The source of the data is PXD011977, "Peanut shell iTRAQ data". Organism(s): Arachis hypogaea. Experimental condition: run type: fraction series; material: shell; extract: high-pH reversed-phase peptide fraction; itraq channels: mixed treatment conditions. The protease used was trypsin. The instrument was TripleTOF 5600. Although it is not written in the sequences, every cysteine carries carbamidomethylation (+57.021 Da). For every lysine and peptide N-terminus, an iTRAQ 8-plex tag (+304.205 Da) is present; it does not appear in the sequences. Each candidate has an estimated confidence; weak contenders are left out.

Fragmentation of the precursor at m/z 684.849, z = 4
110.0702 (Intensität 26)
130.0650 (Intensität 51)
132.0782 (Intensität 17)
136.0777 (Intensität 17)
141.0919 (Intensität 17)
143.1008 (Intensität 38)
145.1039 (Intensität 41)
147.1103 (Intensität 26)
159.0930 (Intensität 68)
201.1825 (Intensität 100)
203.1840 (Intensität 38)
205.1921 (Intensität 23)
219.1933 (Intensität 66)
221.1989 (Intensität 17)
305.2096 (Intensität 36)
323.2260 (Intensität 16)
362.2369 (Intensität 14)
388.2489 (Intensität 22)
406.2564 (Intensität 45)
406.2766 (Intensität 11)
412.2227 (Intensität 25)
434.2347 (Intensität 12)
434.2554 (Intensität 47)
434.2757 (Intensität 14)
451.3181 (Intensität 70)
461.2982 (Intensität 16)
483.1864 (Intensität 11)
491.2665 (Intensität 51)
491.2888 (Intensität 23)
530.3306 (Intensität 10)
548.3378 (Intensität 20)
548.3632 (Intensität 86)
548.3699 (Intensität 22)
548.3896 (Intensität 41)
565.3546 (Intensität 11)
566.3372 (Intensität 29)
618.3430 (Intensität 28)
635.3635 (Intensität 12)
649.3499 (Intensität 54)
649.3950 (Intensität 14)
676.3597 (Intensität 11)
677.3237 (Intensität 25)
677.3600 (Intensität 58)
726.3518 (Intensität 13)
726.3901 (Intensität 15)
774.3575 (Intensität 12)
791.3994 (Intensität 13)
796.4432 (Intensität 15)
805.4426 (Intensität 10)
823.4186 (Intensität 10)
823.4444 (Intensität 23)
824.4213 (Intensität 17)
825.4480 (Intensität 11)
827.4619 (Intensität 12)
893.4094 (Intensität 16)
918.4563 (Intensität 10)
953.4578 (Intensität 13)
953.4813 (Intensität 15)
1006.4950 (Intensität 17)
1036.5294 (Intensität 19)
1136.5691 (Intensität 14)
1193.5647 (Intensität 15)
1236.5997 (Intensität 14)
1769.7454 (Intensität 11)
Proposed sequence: EGWFETEIKDDDDPK
Est. probability: 90%
Modifications: only the fixed ones; Bond coverage: 6 of 14; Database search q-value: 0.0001; Observed mass: 2735.367 Da; Order not shown by the fragments: G2-W3, T6-D13
Matched peaks:
110.0702 (Intensität 26) none
130.0650 (Intensität 51) none
132.0782 (Intensität 17) none
136.0777 (Intensität 17) none
141.0919 (Intensität 17) none
143.1008 (Intensität 38) none
145.1039 (Intensität 41) none
147.1103 (Intensität 26) none
159.0930 (Intensität 68) immonium W
201.1825 (Intensität 100) none
203.1840 (Intensität 38) none
205.1921 (Intensität 23) none
219.1933 (Intensität 66) none
221.1989 (Intensität 17) none
305.2096 (Intensität 36) whole tag
323.2260 (Intensität 16) none
362.2369 (Intensität 14) none
388.2489 (Intensität 22) none
406.2564 (Intensität 45) a1
406.2766 (Intensität 11) none
412.2227 (Intensität 25) none
434.2347 (Intensität 12) none
434.2554 (Intensität 47) b1
434.2757 (Intensität 14) none
451.3181 (Intensität 70) y1
461.2982 (Intensität 16) none
483.1864 (Intensität 11) none
491.2665 (Intensität 51) none
491.2888 (Intensität 23) none
530.3306 (Intensität 10) none
548.3378 (Intensität 20) none
548.3632 (Intensität 86) none
548.3699 (Intensität 22) y2
548.3896 (Intensität 41) none
565.3546 (Intensität 11) none
566.3372 (Intensität 29) none
618.3430 (Intensität 28) none
635.3635 (Intensität 12) none
649.3499 (Intensität 54) none
649.3950 (Intensität 14) none
676.3597 (Intensität 11) none
677.3237 (Intensität 25) none
677.3600 (Intensität 58) b3
726.3518 (Intensität 13) none
726.3901 (Intensität 15) none
774.3575 (Intensität 12) none
791.3994 (Intensität 13) none
796.4432 (Intensität 15) none
805.4426 (Intensität 10) none
823.4186 (Intensität 10) none
823.4444 (Intensität 23) none
824.4213 (Intensität 17) b4
825.4480 (Intensität 11) none
827.4619 (Intensität 12) none
893.4094 (Intensität 16) none
918.4563 (Intensität 10) none
953.4578 (Intensität 13) b5
953.4813 (Intensität 15) none
1006.4950 (Intensität 17) none
1036.5294 (Intensität 19) none
1136.5691 (Intensität 14) none
1193.5647 (Intensität 15) none
1236.5997 (Intensität 14) none
1769.7454 (Intensität 11) none